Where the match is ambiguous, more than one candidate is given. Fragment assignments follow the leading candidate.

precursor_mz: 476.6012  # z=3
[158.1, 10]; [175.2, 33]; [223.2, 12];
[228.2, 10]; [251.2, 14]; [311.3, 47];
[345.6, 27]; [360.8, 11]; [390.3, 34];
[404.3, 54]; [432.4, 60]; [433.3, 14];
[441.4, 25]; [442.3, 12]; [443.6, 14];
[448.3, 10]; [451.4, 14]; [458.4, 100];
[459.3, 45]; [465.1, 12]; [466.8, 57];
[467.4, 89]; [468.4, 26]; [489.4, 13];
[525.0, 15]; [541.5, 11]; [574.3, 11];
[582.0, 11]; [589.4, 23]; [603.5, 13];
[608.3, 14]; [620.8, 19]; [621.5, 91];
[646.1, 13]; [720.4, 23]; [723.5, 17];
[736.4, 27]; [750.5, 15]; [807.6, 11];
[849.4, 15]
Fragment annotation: [(621.5, "y(5)"), (311.3, "y(5)++"), (720.4, "y(6)"), (360.8, "y(6)++"), (849.4, "y(7)"), (489.4, "y(8)++"), (589.4, "y(10)++"), (646.1, "y(11)++"), (251.2, "b(2)"), (451.4, "b(4)"), (807.6, "b(7)"), (404.3, "b(7)++"), (223.2, "a(2)")]
Peptide: HITVKEVPFTEK (99%)
Elemental formula: C66H106N16O19
Monoisotopic mass: 1426.7820 Da
Explained intensity: 32%
Cleavages seen: 6 of 11
Stretches of unproven order: T3-V4, P8-K12

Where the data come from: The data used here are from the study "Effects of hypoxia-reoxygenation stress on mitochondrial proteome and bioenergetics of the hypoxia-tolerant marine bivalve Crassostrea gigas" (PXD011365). Sample origin: Magallana gigas. Recorded for this sample: material: gill mitochondria. Digestion: trypsin. The experiment used CID for fragmentation. The fragment scans are low resolution (about ±0.5 m/z).